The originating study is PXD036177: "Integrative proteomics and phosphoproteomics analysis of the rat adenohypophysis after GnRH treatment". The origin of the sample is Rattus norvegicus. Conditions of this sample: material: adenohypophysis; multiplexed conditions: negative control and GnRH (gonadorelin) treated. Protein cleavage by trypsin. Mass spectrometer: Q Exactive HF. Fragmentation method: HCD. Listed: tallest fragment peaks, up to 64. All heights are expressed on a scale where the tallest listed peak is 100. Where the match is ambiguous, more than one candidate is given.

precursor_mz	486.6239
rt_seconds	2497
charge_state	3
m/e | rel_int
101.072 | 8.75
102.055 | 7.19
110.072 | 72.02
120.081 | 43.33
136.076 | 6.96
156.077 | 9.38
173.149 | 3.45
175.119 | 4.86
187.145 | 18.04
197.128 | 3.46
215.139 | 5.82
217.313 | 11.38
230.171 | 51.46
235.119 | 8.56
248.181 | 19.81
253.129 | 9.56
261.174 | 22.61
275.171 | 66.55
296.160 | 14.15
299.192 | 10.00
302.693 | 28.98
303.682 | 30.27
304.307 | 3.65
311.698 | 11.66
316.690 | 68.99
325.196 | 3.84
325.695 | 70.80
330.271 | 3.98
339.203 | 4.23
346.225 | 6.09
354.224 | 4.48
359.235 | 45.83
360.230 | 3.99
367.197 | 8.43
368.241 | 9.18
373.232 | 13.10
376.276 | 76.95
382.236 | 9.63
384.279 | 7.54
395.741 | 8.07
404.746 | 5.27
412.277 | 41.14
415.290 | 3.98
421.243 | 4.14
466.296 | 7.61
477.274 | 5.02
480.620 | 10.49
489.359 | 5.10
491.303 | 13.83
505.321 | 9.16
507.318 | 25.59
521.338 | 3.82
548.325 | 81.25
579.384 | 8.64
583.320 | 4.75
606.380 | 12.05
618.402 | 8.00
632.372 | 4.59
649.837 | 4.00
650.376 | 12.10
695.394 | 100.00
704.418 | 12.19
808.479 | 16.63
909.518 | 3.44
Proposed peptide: [+229.1629]-S[-18.0106]IHTLFGDK[+229.1629] (0.75); [+229.1629]-S[-18.0106]LHTLFGDK[+229.1629] (0.15)
I/L variants: identical fragment masses.
Assignments (first sequence): [(110.072, "H immonium"), (120.081, "F immonium"), (187.145, "internal-TL-CO"), (197.128, "internal-TL-H2O"), (215.139, "internal-TL"), (230.171, "whole tag"), (275.171, "b3++"), (299.192, "b1"), (316.690, "b4-H2O++"), (325.695, "b4++"), (373.232, "b5-H2O++"), (376.276, "y1"), (382.236, "b5++"), (384.279, "a2"), (395.741, "y5-H2O++"), (404.746, "y5++"), (412.277, "b2"), (480.620, "prec-H2O+++"), (491.303, "y2"), (521.338, "a3"), (548.325, "y3"), (632.372, "b4-H2O"), (695.394, "y4"), (808.479, "y5"), (909.518, "y6")]